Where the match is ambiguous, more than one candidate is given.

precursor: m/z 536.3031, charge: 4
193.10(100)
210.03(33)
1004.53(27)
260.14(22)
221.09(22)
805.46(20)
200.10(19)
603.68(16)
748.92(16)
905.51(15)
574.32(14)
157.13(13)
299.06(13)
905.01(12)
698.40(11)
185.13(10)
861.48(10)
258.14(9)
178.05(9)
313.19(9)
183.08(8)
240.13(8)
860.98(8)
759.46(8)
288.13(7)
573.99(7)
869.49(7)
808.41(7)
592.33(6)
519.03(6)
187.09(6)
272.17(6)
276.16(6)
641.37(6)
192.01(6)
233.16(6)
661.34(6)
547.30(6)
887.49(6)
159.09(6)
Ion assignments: y2+ +EK at 276.16; y6+ at 759.46; y11++ at 698.40; y12++ +T at 748.92; y13++ +L at 805.46; y14++ +Q at 869.49; y15++ +A at 905.01; y15+++ at 603.68; y16+++ +I at 641.37; b2+ +GY at 221.09; y2-H2O+ at 258.14; y14-NH3++ at 860.98; a2+ at 193.10; internal IA-CO at 157.13; internal IA at 185.13; internal AQ at 200.10; internal IAQ at 313.19; y14-NH3++ isotope at 861.48; y15++ isotope at 905.51
Potential peptides:
#1 GYIAQLTHEEKIKELLEK, 90%
Modifications: none; Molecular formula: C97H160N24O30; Monoisotopic mass: 2141.1732 Da; Precursor error: +4.7 ppm; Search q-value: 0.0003; Protein match: Tyrosine--tRNA ligase (tyrS, A3DDC9); Protein positions: 12-29; Taxon: Acetivibrio thermocellus; Observed mass: 2141.183 Da

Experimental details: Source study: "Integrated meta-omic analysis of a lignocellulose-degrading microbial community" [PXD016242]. Sample details: organism: SEM1b microbial consortium (Ruminiclostridium thermocellum, Coprothermobacter proteolyticus, Methanothermobacter thermautotrophicus and others); material: cells from culture; medium: spruce cellulose medium; time: 23 h. Enzyme used for proteolysis: trypsin. Peptides were fragmented with HCD and the spectra were recorded on Q Exactive.